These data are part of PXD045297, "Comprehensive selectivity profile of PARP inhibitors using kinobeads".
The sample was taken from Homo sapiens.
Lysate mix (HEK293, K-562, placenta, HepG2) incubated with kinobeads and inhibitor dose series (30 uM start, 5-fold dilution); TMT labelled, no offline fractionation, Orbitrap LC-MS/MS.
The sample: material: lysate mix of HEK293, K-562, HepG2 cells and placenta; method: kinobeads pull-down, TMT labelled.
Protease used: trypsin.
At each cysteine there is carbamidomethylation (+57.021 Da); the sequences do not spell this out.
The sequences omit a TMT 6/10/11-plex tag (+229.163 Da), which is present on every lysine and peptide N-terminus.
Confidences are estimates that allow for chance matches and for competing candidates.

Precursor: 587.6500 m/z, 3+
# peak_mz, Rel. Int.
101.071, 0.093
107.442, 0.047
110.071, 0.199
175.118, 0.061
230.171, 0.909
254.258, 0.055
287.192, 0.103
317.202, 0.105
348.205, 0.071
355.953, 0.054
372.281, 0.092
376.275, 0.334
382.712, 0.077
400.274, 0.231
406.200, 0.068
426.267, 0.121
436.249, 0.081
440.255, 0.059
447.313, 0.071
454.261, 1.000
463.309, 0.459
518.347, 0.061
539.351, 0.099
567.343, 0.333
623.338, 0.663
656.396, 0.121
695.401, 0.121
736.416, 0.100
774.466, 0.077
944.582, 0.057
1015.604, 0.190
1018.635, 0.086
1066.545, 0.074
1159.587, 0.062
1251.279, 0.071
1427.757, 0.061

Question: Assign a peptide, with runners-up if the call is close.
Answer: SHIQSNELCSK
Match probability: 99%
Other contenders: none found

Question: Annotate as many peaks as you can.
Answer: 454.261 (b2), 230.171 (whole tag), 623.338 (y3), 463.309 (y2), 376.275 (y1), 567.343 (b3), 110.071 (H immonium), 426.267 (a2), 695.401 (b4), 317.202 (b1), 736.416 (y4), 539.351 (a3), 101.071 (Q immonium), 436.249 (b2-H2O), 382.712 (b5-H2O²⁺), 1066.545 (y7), 348.205 (b4²⁺)

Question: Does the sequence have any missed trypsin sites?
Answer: Count: 0.

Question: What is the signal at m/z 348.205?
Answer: It is b4²⁺ at m/z 348.205: the first 4 residues (SHIQ), charge 2+.

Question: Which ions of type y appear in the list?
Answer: y1, y2, y3, y4 and y7.

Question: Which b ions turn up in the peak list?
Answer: b1, b2, b3 and b4.